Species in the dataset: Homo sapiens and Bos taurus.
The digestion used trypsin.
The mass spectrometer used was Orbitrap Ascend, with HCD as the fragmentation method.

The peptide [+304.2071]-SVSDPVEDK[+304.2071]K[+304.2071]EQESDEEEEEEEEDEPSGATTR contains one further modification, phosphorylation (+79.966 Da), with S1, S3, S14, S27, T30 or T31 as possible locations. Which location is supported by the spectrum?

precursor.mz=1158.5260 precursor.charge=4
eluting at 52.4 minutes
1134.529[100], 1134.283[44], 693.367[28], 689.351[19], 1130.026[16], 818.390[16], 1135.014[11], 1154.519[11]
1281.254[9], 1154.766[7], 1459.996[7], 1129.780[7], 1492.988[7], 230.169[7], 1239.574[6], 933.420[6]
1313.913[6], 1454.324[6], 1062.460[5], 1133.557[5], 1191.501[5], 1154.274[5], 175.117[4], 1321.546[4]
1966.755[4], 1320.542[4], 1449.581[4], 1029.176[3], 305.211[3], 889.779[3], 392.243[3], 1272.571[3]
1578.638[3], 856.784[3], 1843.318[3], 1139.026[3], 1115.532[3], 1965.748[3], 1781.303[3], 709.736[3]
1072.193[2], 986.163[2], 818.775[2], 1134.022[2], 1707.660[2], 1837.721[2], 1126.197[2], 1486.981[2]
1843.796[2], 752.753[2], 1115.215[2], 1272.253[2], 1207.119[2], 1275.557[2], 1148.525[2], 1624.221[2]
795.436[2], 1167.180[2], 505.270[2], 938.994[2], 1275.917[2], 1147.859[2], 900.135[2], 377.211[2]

b4 at 693.367, b11³⁺ at 709.736 and b8 at 1133.557 can be explained by S14 but not by S3. The fragment evidence, b1 at 392.243, b4 at 693.367 and b8 at 1133.557, agrees with S14 but not with S1. A fit to y7 at 689.351, y8 at 818.390 and y9 at 933.420 is obtained with S14 and not with S27. The peptide is [+304.2071]-SVSDPVEDK[+304.2071]K[+304.2071]EQES[+79.9663]DEEEEEEEEDEPSGATTR; the site is S14.

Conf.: 98%
Interpreted peaks: y1 = 175.12 | tag ion = 305.21 | y3 = 377.21 | b1 = 392.24 | y5 = 505.27 | y7 = 689.35 | b4 = 693.37 | b11³⁺ = 709.74 | b13³⁺ = 795.44 | y8 = 818.39 | y9 = 933.42 | y10 = 1062.46 | b8 = 1133.56 | parent-H3PO4⁴⁺ = 1134.02 | y11 = 1191.50 | y12 = 1320.54 | y12+i = 1321.55 | y13 = 1449.58 | y14 = 1578.64 | y15 = 1707.66 | y17 = 1965.75 | y17+i = 1966.76